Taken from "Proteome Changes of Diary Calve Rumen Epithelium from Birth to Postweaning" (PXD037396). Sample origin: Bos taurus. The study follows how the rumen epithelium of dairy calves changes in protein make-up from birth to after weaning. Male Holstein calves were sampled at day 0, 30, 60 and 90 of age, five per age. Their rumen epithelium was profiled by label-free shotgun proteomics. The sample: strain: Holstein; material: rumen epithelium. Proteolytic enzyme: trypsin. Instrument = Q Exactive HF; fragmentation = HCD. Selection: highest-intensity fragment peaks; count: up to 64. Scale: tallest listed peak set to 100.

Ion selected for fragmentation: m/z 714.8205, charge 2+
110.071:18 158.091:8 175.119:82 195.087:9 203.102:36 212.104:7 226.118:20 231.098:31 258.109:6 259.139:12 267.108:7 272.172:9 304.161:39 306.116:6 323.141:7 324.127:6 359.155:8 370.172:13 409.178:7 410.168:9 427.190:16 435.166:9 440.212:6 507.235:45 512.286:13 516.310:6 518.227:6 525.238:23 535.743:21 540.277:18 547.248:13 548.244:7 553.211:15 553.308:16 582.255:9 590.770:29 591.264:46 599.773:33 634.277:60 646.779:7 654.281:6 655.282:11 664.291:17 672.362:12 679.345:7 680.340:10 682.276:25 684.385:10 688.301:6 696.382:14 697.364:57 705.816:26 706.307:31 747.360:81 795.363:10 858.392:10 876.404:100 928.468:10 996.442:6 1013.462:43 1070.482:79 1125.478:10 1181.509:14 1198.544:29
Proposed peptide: TEQGHELSNEER, very strong
Modifications: none | Chemical formula: C56H89N19O25 | Calculated monoisotopic mass: 1427.6277 Da | Error: -0.9 ppm | Intensity explained: 73% | Bond coverage: 11 of 11 | Organism: Bos taurus | Neutral mass: 1427.626 Da | Order not shown by the fragments: none
Peak labels: 110.07 [immonium H], 158.09 [y1-NH3], 175.12 [y1], 195.09 [internal GH], 203.10 [a2], 231.10 [b2], 258.11 [internal EQ], 267.11 [internal HE], 304.16 [y2], 306.12 [internal GHE-H2O], 324.13 [internal GHE], 359.16 [b3], 507.24 [y8^2], 535.74 [y9^2], 547.25 [y4], 590.77 [y10-H2O^2], 591.26 [y10-NH3^2], 599.77 [y10^2], 634.28 [y5], 654.28 [a6], 664.29 [y11^2], 682.28 [b6], 705.82 [prec-H2O^2], 706.31 [prec-NH3^2], 747.36 [y6], 795.36 [b7], 858.39 [y7-H2O], 876.40 [y7], 996.44 [b9], 1013.46 [y8], 1070.48 [y9], 1125.48 [b10], 1181.51 [y10-NH3], 1198.54 [y10]